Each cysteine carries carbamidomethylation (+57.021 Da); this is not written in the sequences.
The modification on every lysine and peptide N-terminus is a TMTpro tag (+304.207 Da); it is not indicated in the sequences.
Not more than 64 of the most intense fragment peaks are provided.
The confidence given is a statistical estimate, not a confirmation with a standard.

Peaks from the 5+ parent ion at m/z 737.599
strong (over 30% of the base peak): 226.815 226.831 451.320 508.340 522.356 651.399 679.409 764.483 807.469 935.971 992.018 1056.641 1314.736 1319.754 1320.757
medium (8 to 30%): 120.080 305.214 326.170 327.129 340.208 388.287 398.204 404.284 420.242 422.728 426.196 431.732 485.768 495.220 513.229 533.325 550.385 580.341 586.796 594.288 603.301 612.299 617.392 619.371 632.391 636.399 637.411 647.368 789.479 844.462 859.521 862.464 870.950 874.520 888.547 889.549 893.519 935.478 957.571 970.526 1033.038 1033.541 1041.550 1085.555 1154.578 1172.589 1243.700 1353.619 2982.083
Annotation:
whole tag 305.214
int PGGD 327.129
b1 404.284
int PGGDV 426.196
y1 451.320
y2 508.340
int PGGDVS 513.229
b2 533.325
y8-H2O^2 580.341
a3 619.371
y3 636.399
b3 647.368
b5 862.464
b12^2 870.950
b13^2 935.478
b14^2 992.018
b15-NH3^2 1033.038
b15-NH3^2 iso1 1033.541
b15^2 1041.550
Assignment: VENNTLNLTWNHELVPGGDVSVINQQGK
Match confidence: 0.90
PTMs: only the fixed ones
Molecular formula: C149[13C]14H261N41[15N]4O51
Theoretical neutral mass: 3682.9564 Da
Share of listed intensity explained: 30%
Bond coverage: 11 of 27
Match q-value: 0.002
Source protein: Uncharacterized protein (Bd0498, Q6MQH0)
Protein's organism: Bdellovibrio bacteriovorus
Neutral mass: 3682.959 Da
Looks chimeric with: FQVQYDSFELEAK/3 at m/z 738.06, with y2 522.356, y3 651.399, b3 679.409, y4 764.483, b4 807.469, b5 970.526, b6 1085.555, b7 1172.589

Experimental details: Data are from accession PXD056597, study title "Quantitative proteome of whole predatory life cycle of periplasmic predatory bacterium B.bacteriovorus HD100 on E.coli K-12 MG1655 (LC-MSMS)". Sample organism: Bdellovibrio bacteriovorus HD100. Conditions of this sample: strain: HD100 and K-12 MG1655; material: cell pellet; genotype: wild type; medium: Ca/HEPES buffer. Protein cleavage by trypsin. Analysis was carried out on Orbitrap Fusion Lumos.